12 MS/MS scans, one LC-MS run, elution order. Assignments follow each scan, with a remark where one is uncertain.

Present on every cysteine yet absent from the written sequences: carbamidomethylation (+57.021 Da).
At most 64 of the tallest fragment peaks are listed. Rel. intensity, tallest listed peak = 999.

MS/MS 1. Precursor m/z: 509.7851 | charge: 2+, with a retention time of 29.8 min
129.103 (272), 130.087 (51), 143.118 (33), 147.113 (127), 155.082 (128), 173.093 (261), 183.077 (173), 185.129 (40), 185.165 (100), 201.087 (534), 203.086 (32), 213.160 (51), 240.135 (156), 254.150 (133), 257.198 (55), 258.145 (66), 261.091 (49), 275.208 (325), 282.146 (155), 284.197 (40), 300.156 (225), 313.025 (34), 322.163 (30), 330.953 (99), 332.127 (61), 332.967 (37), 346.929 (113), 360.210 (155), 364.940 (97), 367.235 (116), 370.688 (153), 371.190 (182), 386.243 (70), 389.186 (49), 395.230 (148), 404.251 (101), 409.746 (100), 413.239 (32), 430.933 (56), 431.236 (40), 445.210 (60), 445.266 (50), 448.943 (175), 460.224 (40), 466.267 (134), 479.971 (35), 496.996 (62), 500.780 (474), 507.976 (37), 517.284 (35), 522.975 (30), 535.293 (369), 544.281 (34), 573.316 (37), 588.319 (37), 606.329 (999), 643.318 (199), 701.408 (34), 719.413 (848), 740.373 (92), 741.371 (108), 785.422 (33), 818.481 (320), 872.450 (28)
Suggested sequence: EAVLAMEKK (confidence 0.99)
Stretches of unproven order: none
What each peak is: y5 (606.329) | y6 (719.413) | b2 (201.087) | p-H2O(2+) (500.780) | y4 (535.293) | y2 (275.208) | y7 (818.481) | y1-H2O (129.103) | a2 (173.093) | b3 (300.156) | b2-H2O (183.077) | int(EK-H2O) (240.135) | b3-H2O (282.146) | y6(2+) (360.210) | b4-H2O (395.230) | b5-H2O (466.267) | y1 (147.113) | y3 (404.251) | int(VL-CO) (185.165) | y7(2+) (409.746) | y3-H2O (386.243) | int(EK) (258.145) | int(AME) (332.127) | int(LAME) (445.210) | y2-H2O (257.198) | y1-NH3 (130.087) | int(VL) (213.160) | y8(2+) (445.266) | int(ME) (261.091) | int(MEK) (389.186) | int(LA) (185.129) | int(AVL) (284.197) | int(AMEK) (460.224) | y5-H2O (588.319) | y4-H2O (517.284) | y6-H2O (701.408) | int(AM) (203.086) | b4 (413.239) | b8 (872.450)

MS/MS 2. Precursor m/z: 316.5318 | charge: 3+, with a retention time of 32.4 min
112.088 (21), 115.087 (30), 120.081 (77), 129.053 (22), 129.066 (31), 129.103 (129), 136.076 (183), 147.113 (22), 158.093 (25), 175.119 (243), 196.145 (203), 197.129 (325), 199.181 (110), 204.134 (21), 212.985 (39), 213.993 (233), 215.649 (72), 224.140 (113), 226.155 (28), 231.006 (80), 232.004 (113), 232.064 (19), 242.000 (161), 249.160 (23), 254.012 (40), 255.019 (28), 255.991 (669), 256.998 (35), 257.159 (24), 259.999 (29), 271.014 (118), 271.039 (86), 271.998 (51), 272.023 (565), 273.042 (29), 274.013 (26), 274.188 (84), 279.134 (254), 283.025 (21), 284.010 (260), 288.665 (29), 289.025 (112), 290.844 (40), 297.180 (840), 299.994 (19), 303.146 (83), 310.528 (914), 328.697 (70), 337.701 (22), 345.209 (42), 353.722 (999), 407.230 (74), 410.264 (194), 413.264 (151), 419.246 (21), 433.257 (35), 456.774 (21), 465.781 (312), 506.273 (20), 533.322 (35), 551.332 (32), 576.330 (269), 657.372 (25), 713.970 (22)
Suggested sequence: QLIYRVR (confidence 0.99)
Stretches of unproven order: none
What each peak is: y5(2+) (353.722) | p-H2O(3+) (310.528) | y4(2+) (297.180) | y4-NH3 (576.330) | y1 (175.119) | y6(2+) (410.264) | Y immonium (136.076) | y3-NH3 (413.264) | b2-H2O (224.140) | y2 (274.188) | y3(2+) (215.649) | b5-H2O(2+) (328.697) | y5-NH3(2+) (345.209) | int(IYR) (433.257) | y4-NH3(2+) (288.665) | y1-NH3 (158.093) | b5-NH3 (657.372) | y2-NH3 (257.159) | b5(2+) (337.701) | R-NH3 immonium (112.088)

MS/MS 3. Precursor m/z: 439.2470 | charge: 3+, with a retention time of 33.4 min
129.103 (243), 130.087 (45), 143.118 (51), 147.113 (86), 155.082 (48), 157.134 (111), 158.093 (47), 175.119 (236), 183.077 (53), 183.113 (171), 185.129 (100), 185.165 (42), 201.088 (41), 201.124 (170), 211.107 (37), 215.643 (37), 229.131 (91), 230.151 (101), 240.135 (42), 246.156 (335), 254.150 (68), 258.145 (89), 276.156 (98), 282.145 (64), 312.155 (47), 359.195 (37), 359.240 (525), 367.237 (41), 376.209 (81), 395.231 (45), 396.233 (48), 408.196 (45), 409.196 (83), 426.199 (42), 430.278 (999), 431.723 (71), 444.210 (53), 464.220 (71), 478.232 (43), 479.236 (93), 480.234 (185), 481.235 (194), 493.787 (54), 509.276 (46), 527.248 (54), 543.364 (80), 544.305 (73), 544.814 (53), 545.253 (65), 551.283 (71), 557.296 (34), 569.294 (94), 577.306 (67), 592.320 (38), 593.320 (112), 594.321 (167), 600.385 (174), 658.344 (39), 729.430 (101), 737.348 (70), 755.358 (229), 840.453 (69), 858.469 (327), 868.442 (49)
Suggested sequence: Q[Deamidated]VTKEEGLALAR (confidence 0.98)
Stretches of unproven order: none
What each peak is: y4 (430.278) | y3 (359.240) | y2 (246.156) | y8 (858.469) | y1 (175.119) | b7-H2O (755.358) | y6 (600.385) | a2 (201.124) | int(LA-CO) (157.134) | int(TK) (230.151) | y7 (729.430) | int(LA) (185.129) | b5-H2O (569.294) | y2-NH3 (229.131) | int(KE) (258.145) | y5 (543.364) | y10(2+) (544.305) | y8-H2O (840.453) | y9(2+) (493.787) | int(KEEG) (444.210) | b8-H2O (868.442) | y11(3+) (396.233) | y1-NH3 (158.093) | b3-H2O (312.155) | int(KE-H2O) (240.135) | int(TKE) (359.195) | b2-H2O (211.107) | y4(2+) (215.643)

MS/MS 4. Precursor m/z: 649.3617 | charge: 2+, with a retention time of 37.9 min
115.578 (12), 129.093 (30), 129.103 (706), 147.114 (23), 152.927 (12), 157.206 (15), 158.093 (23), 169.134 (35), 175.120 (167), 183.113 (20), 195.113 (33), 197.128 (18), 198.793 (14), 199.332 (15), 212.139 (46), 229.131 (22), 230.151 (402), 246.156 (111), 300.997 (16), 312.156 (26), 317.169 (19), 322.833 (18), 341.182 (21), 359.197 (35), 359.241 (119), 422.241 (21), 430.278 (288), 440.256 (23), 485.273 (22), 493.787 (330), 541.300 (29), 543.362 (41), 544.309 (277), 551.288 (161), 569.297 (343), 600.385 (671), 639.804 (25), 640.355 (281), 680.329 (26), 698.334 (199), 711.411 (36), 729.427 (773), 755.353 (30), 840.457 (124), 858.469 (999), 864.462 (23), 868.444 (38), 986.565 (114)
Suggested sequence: [Gln->pyro-Glu]-QVTKEEGLALAR (confidence 0.99)
Stretches of unproven order: Q1-V2
What each peak is: y8 (858.469) | y7 (729.427) | y6 (600.385) | int(TK) (230.151) | b5 (569.297) | y9(2+) (493.787) | y4 (430.278) | p-H2O(2+) (640.355) | y10(2+) (544.309) | b6 (698.334) | y1 (175.120) | b5-H2O (551.288) | y8-H2O (840.457) | y3 (359.241) | y9 (986.565) | y2 (246.156) | int(TK-H2O) (212.139) | y5 (543.362) | b8 (868.444) | y7-H2O (711.411) | b7 (755.353) | a5 (541.300) | b3 (312.156) | b6-H2O (680.329) | b4 (440.256) | y1-NH3 (158.093) | y2-NH3 (229.131) | y9-NH3(2+) (485.273) | b4-H2O (422.241) | a2 (183.113)

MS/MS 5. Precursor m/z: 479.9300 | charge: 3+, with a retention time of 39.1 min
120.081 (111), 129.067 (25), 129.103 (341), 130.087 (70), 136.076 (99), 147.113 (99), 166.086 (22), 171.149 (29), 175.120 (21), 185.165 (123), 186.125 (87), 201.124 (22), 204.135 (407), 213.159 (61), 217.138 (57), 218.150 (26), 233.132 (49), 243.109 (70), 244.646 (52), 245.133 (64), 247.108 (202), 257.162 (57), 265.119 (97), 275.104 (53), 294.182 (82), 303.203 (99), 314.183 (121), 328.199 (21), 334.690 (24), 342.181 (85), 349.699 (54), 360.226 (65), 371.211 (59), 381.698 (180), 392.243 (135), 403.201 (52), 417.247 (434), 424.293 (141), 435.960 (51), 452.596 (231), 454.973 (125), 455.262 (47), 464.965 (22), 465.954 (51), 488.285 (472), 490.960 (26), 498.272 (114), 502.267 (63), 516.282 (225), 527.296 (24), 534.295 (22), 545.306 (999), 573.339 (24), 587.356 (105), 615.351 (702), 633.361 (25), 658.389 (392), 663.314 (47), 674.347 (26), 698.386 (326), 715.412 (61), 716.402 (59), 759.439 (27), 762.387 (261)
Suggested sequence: EYKLVM[Oxidation]LGAGGVGK (confidence 0.99)
Stretches of unproven order: E1-Y2, K3-L4
What each peak is: y7 (545.306) | b5-H2O (615.351) | y6 (488.285) | y5 (417.247) | y2 (204.135) | y8 (658.389) | y1-H2O (129.103) | b6-H2O (762.387) | b4-H2O (516.282) | b6-H2O(2+) (381.698) | int(LV-CO) (185.165) | Y immonium (136.076) | y1 (147.113) | y3 (303.203) | a2 (265.119) | y2-H2O (186.125) | y1-NH3 (130.087) | int(GAGG) (243.109) | y4 (360.226) | b9-H2O(2+) (502.267) | int(LV) (213.159) | b6-CH4SO (716.402) | b2-H2O (275.104) | y6(2+) (244.646) | b3-H2O (403.201) | b5 (633.361) | int(GA) (129.067) | y12(2+) (573.339) | b4 (534.295)

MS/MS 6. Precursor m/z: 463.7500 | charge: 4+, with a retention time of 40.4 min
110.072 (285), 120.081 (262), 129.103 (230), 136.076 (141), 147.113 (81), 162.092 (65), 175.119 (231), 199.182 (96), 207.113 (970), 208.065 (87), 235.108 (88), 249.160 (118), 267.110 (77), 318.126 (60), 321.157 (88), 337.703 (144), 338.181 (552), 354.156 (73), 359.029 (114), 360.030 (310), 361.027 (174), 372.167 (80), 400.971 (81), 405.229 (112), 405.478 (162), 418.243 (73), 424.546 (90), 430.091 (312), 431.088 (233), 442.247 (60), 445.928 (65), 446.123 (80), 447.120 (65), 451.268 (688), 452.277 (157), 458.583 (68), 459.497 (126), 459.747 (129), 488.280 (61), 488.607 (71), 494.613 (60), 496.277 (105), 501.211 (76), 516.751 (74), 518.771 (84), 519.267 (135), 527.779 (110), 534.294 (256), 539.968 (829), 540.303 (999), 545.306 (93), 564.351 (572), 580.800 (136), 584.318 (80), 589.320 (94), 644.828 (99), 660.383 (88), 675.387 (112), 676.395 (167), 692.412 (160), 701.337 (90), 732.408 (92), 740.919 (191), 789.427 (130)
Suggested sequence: SFHEVREFKQLIYR (confidence 0.90)
Stretches of unproven order: S1-F2, R6-F8
What each peak is: y8-NH3(2+) (540.303) | a2 (207.113) | y12(3+) (539.968) | y3 (451.268) | y4 (564.351) | y2 (338.181) | H immonium (110.072) | F immonium (120.081) | y1 (175.119) | y11(2+) (740.919) | y10(2+) (676.395) | y12(4+) isotope (405.478) | y5 (692.412) | Y immonium (136.076) | b9(2+) (580.800) | p-NH3(4+) isotope (459.747) | p-NH3(4+) (459.497) | y12(4+) (405.229) | y5-NH3 (675.387) | b10(2+) (644.828) | y11-NH3(2+) (732.408) | y2-NH3 (321.157) | b2 (235.108) | b3 (372.167) | int(HE) (267.110) | b4 (501.211) | b8(2+) (516.751) | y9(3+) (418.243) | b3-H2O (354.156)

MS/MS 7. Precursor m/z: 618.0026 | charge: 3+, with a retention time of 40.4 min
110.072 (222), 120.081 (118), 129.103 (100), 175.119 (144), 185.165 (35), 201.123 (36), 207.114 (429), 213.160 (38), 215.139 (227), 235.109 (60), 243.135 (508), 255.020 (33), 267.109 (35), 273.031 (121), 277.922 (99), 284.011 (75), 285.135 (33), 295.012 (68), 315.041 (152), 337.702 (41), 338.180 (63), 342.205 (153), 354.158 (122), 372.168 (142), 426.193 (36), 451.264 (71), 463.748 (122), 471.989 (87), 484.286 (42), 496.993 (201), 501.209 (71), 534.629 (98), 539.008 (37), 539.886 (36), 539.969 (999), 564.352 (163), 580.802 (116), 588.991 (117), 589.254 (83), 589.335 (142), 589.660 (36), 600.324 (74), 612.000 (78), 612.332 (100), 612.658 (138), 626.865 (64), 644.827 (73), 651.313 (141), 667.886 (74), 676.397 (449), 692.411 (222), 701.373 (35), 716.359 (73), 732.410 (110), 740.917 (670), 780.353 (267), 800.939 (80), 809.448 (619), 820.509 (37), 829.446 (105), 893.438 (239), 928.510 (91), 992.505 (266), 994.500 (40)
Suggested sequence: SFHEVREFKQLIYR (confidence 0.99)
Stretches of unproven order: R6-E7
What each peak is: y12(3+) (539.969) | y11(2+) (740.917) | y12(2+) (809.448) | y10(2+) (676.397) | a2 (207.114) | y5 (692.411) | H immonium (110.072) | y4 (564.352) | y1 (175.119) | b3 (372.168) | b3-H2O (354.158) | F immonium (120.081) | y13(3+) (588.991) | b9(2+) (580.802) | y11-NH3(2+) (732.410) | p-NH3(3+) (612.332) | y12-NH3(2+) (800.939) | p-H2O(3+) (612.000) | y10-NH3(2+) (667.886) | b10(2+) (644.827) | b4 (501.209) | y3 (451.264) | y9(2+) (626.865) | y2 (338.180) | b2 (235.109) | y7(2+) (484.286) | y6 (820.509) | b11(2+) (701.373) | int(HE) (267.109) | int(FH) (285.135)

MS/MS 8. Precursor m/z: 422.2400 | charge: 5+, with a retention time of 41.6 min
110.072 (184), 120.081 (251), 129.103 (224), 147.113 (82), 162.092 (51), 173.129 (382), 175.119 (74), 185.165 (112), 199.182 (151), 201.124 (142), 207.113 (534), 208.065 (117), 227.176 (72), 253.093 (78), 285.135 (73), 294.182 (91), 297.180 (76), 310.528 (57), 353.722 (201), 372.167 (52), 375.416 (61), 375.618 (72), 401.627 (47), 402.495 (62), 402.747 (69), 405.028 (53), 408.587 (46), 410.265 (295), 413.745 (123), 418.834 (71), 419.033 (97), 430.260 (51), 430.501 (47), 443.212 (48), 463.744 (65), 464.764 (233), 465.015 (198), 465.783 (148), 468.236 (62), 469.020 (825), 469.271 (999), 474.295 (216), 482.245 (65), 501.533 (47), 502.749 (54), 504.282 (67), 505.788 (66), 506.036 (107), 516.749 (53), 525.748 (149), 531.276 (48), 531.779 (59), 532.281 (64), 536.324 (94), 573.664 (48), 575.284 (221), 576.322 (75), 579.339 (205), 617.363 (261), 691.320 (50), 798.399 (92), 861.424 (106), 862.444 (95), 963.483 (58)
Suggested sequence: SFHEVREFKQLIYRVR (confidence 0.99)
Stretches of unproven order: S1-F2, V5-E7, Y13-V15
What each peak is: a2 (207.113) | y6(2+) (410.265) | F immonium (120.081) | y7(2+) (474.295) | y13(3+) (579.339) | y5(2+) (353.722) | H immonium (110.072) | y7-NH3(2+) (465.783) | p-NH3(5+) isotope (419.033) | y12(3+) (536.324) | y4(2+) (297.180) | y4-NH3 (576.322) | y1 (175.119) | y14(5+) isotope (375.618) | p-NH3(5+) (418.834) | y14(5+) (375.416) | b8(2+) (516.749) | b3 (372.167) | b7(2+) (443.212)

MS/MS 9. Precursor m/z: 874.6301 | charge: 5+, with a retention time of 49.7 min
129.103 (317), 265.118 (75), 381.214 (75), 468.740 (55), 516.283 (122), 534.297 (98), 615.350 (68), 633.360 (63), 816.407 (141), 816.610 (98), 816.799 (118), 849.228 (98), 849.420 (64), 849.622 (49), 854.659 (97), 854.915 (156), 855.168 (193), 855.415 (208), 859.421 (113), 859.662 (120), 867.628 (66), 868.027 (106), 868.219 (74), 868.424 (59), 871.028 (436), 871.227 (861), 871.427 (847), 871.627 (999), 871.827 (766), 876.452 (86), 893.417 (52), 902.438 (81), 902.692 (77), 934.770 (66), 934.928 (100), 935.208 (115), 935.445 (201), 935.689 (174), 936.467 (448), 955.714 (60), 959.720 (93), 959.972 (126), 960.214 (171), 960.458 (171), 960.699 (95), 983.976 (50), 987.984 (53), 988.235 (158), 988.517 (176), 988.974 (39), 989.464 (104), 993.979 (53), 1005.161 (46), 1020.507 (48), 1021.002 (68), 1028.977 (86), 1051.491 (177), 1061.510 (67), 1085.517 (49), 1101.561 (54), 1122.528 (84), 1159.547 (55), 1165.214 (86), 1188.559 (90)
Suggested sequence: EYKLVMLGAGGVGKSAMTMQFISHRFPEDHDPTIEDAYK (confidence 0.90)
Stretches of unproven order: E1-L4, M6-K14, A16-T18, M19-F21, S23-D29, P32-D36, A37-K39
What each peak is: p-NH3(5+) 2nd isotope (871.627) | p-NH3(5+) (871.227) | p-NH3(5+) isotope (871.427) | p-NH3(5+) 3rd isotope (871.827) | y8 (936.467) | p-H2O(5+) (871.028) | y1-H2O (129.103) | y9 (1051.491) | b9-NH3 (988.517) | y24(3+) (960.458) | b4-H2O (516.283) | y21(3+) (859.421) | y25(3+) (989.464) | b4 (534.297) | y10 (1188.559) | y17(2+) (1028.977) | y3 (381.214) | a2 (265.118) | b5-H2O (615.350) | b5 (633.360) | y8(2+) (468.740) | b11-H2O (1101.561) | y18(2+) (1085.517)

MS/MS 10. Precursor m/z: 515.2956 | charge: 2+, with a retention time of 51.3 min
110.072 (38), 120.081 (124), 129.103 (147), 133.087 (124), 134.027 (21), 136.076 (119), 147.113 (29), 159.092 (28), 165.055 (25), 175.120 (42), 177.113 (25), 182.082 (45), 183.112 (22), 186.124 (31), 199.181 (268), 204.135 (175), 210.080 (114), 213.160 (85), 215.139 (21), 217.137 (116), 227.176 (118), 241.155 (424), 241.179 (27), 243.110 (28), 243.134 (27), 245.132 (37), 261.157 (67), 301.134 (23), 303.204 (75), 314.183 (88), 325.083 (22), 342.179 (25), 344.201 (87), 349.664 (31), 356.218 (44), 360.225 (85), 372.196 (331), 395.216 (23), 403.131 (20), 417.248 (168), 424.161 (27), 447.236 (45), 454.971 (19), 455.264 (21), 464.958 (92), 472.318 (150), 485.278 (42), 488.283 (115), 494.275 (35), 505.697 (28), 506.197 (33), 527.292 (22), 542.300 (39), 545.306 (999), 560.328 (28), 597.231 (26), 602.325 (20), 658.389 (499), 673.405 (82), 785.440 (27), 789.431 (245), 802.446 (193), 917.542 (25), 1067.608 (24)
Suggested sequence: [Acetyl]-VVMLGAGGVGK (confidence 0.99)
Stretches of unproven order: V1-V2
What each peak is: y7 (545.306) | y8 (658.389) | b2 (241.155) | b3 (372.196) | y9 (789.431) | y2 (204.135) | y5 (417.248) | y1-H2O (129.103) | int(ML-CO) (217.137) | y6 (488.283) | a3 (344.201) | a2 (213.160) | y4 (360.225) | y3 (303.204) | b4 (485.278) | b5 (542.300) | int(ML) (245.132) | y2-H2O (186.124) | y1 (147.113) | int(GAGG) (243.110) | y9(2+) (395.216)

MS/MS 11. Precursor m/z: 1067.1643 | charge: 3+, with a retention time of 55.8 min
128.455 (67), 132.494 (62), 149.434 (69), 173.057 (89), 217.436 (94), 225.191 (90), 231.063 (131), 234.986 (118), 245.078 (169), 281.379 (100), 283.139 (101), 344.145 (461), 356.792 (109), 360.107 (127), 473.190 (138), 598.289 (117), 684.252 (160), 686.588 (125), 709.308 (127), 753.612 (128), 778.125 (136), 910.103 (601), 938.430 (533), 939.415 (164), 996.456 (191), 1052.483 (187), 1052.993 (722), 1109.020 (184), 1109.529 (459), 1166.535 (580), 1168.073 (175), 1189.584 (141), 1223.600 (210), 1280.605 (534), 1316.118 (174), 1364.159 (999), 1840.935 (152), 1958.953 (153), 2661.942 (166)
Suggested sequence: IDDEPANLDILDTAGQAEFTAMRDQYMR (confidence 0.60)
What each peak is: y24(2+) (1364.159) | y20(2+) (1166.535) | y16(2+) (938.430) | b3 (344.145) | y19(2+) isotope (1109.529) | y18(2+) (1052.483) | y19(2+) (1109.020) | b4 (473.190) | int(PAN) (283.139)

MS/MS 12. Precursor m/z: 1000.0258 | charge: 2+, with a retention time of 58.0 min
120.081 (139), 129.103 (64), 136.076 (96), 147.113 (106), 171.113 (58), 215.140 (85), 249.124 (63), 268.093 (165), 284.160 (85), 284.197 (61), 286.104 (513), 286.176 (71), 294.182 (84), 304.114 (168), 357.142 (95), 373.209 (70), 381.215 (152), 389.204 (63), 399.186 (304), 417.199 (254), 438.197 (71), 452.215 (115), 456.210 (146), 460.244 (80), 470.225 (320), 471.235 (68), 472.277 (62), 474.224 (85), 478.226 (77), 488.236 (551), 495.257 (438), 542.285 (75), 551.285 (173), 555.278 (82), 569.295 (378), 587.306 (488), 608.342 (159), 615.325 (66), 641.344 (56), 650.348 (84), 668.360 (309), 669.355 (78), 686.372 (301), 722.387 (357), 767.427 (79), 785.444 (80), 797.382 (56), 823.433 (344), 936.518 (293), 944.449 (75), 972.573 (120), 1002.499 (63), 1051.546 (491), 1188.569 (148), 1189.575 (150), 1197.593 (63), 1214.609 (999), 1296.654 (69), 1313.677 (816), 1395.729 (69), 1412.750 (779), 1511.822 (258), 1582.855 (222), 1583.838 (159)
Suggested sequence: DSTIAVVVYDITNINSFK (confidence 0.99)
Stretches of unproven order: D1-T3
What each peak is: y10 (1214.609) | y11 (1313.677) | y12 (1412.750) | b5 (488.236) | b3-H2O (286.104) | y9 (1051.546) | b6 (587.306) | y4 (495.257) | b6-H2O (569.295) | y6 (722.387) | y7 (823.433) | b5-H2O (470.225) | b7-H2O (668.360) | b4-H2O (399.186) | b7 (686.372) | y8 (936.518) | y13 (1511.822) | b4 (417.199) | y14 (1582.855) | b3 (304.114) | y5 (608.342) | y3 (381.215) | F immonium (120.081) | y1 (147.113) | Y immonium (136.076) | int(TI) (215.140) | y2 (294.182) | b8 (785.444) | a5 (460.244) | b8-H2O (767.427) | int(TIA) (286.176) | int(STIA) (373.209) | y11-NH3 (1296.654) | y12-NH3 (1395.729) | y1-H2O (129.103) | y10-NH3 (1197.593) | a4 (389.204) | int(IAV) (284.197) | int(AV) (171.113)

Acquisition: Sample organism: Homo sapiens. Protease used: trypsin. Ion dissociation was performed by HCD.